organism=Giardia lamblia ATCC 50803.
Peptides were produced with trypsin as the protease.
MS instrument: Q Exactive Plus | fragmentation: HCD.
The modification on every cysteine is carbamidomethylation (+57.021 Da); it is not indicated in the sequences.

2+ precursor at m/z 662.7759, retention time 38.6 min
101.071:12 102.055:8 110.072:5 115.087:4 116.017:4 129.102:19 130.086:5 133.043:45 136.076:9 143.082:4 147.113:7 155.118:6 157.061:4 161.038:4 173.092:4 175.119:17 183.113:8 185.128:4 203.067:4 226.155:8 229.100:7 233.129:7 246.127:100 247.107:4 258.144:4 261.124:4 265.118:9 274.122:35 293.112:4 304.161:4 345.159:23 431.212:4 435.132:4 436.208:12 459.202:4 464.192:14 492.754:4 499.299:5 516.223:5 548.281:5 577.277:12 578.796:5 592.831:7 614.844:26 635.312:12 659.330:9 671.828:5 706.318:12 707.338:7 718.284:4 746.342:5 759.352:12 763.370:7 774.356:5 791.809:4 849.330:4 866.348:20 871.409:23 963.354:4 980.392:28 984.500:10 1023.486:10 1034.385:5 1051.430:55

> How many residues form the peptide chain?
10 residues in total.

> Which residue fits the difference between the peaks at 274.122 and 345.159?
The gap comes to 71.037. The residue that fits is alanine (A), residue mass 71.037.

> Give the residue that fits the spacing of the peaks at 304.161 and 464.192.
The gap equals 160.031 and corresponds to cysteine (C) with carbamidomethylation, which has a residue mass of 160.031.

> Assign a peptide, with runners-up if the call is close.
CLANCELCER 99%

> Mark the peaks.
246.127 a2; 1051.430 y8; 133.043 a1; 274.122 b2; 980.392 y7; 345.159 b3; 866.348 y6; 175.119 y1; 464.192 y3; 706.318 y5; 577.277 y4; 102.055 imm(E); 304.161 y2; 849.330 y6-NH3; 185.128 int(LA); 459.202 b4

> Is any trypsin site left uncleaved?
No, none.